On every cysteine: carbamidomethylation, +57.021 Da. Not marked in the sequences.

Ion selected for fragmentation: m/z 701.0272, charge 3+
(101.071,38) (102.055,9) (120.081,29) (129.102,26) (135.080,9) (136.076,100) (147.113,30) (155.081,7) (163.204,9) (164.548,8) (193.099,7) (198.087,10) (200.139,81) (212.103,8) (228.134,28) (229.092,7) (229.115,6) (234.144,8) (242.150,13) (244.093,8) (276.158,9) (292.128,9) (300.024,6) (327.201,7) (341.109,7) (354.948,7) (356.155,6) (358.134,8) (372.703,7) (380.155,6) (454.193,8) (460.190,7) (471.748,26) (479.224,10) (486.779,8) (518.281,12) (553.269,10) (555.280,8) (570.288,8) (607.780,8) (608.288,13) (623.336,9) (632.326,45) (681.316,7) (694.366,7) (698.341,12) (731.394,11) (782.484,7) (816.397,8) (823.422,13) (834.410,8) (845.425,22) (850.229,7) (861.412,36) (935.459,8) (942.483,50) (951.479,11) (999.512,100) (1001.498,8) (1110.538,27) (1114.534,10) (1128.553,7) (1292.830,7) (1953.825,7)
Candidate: NNQ[+0.9840]LVAGYLQGPNVNLEEK, likely; else NN[+0.9840]QLVAGYLQGPNVNLEEK, unlikely
These differ only in where the modification sits.
Protein: Interleukin-1 receptor antagonist protein (IL1RN, P18510)
Residues: 52-70
Species: Homo sapiens
Measured neutral mass: 2100.060 Da
Marked peaks, taking the likeliest candidate:
* 101.071 = Q immonium
* 102.055 = E immonium
* 129.102 = y1-H2O+
* 136.076 = Y immonium
* 147.113 = y1+
* 155.081 = int(GP)
* 200.139 = int(NL-CO)
* 212.103 = int(PN)
* 228.134 = int(NL)
* 229.092 = b2+
* 242.150 = int(LQ)
* 244.093 = int(NQ[+0.9840])
* 276.158 = y2+
* 292.128 = int(AGY)
* 327.201 = int(VNL)
* 341.109 = b3-NH3+
* 358.134 = b3+
* 454.193 = b4-NH3+
* 471.748 = y8++
* 518.281 = y4+
* 553.269 = b5-NH3+
* 555.280 = y10-H2O++
* 570.288 = b5+
* 632.326 = y5+
* 681.316 = b7-NH3+
* 698.341 = b7+
* 731.394 = y6+
* 845.425 = y7+
* 861.412 = b8+
* 942.483 = y8+
* 999.512 = y9+
* 1110.538 = y10-NH3+

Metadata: The biological material was derived from Homo sapiens. Conditions of this sample: material: macrophage secretome; strain: primary macrophages; method: LC-MS/MS, Q Exactive. The protein sample was treated with trypsin for digestion. Fragmentation was carried out by HCD.